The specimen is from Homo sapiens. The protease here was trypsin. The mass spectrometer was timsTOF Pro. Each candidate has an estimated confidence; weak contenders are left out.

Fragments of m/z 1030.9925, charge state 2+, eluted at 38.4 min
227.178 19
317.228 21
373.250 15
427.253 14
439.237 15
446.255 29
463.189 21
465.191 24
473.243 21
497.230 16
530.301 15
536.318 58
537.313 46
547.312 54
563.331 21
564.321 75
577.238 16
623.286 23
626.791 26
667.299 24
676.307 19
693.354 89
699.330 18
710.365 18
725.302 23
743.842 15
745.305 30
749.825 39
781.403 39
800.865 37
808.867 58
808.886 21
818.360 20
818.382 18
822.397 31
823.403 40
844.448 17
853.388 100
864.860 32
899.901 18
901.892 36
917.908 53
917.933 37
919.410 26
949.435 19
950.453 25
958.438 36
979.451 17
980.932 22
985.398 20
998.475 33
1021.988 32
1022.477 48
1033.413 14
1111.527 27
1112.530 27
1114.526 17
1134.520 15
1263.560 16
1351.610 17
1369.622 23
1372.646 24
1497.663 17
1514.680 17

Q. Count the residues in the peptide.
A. The peptide has 18 residues.

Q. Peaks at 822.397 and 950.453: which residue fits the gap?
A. Observed 128.056, residue mass 128.059, matched to glutamine (Q).

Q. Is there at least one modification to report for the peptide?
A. Negative.

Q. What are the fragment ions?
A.
446.255 y4
547.312 y5
710.365 y6
781.403 y7
1111.527 y10
1497.663 y13
853.388 y15++
917.908 y16++
227.178 b2
427.253 b4
564.321 b5
693.354 b6
822.397 b7
950.453 b8
1351.610 b12
676.307 b12++
1514.680 b13
808.867 y14-H2O++
1134.520 b10-NH3
1263.560 b11-NH3
667.299 b12-H2O++
899.901 b16-NH3++
949.435 b17-NH3++
536.318 a5
1021.988 prec-H2O++
1022.477 prec-NH3++
1112.530 y10 13C

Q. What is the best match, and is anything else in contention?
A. LLEAHEEQNSEAYTEAVK
Confidence: 0.99
Other possibilities: n/a

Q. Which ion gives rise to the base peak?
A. Ion y15++ is the peak at m/z 853.388: the last 15 residues (AHEEQNSEAYTEAVK), charge 2+.

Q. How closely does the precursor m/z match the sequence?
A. Computed m/z 1030.9922, giving +0.3 ppm error.

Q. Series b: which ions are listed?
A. b2, b4, b5, b6, b7, b8, b12 and b13.

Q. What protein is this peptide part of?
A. Beta-soluble NSF attachment protein (NAPB, Q9H115), residues 247 to 264.